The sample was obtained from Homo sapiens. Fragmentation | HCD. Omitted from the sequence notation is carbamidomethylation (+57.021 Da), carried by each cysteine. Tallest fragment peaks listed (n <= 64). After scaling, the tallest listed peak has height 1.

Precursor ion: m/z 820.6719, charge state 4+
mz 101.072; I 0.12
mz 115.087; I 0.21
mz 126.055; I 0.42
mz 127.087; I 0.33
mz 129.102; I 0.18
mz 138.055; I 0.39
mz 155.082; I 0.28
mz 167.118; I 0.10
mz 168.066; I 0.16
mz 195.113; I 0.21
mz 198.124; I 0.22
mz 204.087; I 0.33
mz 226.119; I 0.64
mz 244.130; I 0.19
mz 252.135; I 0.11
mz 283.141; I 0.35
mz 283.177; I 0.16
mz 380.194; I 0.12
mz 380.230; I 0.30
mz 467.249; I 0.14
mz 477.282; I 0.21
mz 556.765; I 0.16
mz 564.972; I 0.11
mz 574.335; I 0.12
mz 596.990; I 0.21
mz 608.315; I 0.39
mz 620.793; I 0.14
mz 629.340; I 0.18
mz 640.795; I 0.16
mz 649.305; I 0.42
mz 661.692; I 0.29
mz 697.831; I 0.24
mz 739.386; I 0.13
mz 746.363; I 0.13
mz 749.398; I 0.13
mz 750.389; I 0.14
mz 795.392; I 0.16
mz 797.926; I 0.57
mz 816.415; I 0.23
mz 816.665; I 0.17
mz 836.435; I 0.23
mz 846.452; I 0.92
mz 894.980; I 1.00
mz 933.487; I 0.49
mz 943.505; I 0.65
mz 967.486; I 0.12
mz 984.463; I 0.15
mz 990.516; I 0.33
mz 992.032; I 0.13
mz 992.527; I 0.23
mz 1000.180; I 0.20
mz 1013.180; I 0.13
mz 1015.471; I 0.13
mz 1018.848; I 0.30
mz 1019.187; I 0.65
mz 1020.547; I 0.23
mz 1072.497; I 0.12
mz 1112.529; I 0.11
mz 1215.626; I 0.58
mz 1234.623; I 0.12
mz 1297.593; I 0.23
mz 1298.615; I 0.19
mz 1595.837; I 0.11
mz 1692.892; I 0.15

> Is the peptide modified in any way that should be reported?
None to report.

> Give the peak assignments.
y2 = 244.130, y7 = 739.386, y8 = 836.435, y9 = 933.487, y9^2+ = 467.249, y10 = 990.516, y12 = 1215.626, y12^2+ = 608.315, y15^2+ = 749.398, y16^2+ = 797.926, y17^2+ = 846.452, y18^2+ = 894.980, y18^3+ = 596.990, y19^2+ = 943.505, y19^3+ = 629.340, y20^2+ = 992.032, y20^3+ = 661.692, y21^2+ = 1020.547, y29^3+ = 967.486, y31^3+ = 1018.848, b2 = 226.119, b3 = 283.141, b4 = 380.194, b10 = 984.463, b11 = 1112.529, b11^2+ = 556.765, b12^2+ = 620.793, b13 = 1297.593, b13^2+ = 649.305, b14^2+ = 697.831, b15^2+ = 746.363, b13-NH3^2+ = 640.795, a2 = 198.124, p-NH3^4+ = 816.415, int GP-CO = 127.087, int GP = 155.082, int PP-CO = 167.118, int PP = 195.113, int GPP = 252.135, int PGK = 283.177, int PPGK = 380.230, int PPPGK = 477.282, int PPPPGK = 574.335, imm Q = 101.072, p-NH3^4+ M+1 = 816.665, y20^2+ M+1 = 992.527, y31^3+ M+1 = 1019.187

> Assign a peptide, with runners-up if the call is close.
PQGPPQQGGHQQGPPPPPPGKPQGPPPQGGRPQ [99%]

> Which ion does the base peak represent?
Identity of m/z 894.980: y18^2+ - the last 18 residues (PPPPGKPQGPPPQGGRPQ), charge 2+.

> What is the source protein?
Salivary acidic proline-rich phosphoprotein 1/2 (PRH1, P02810), residues 125 to 157.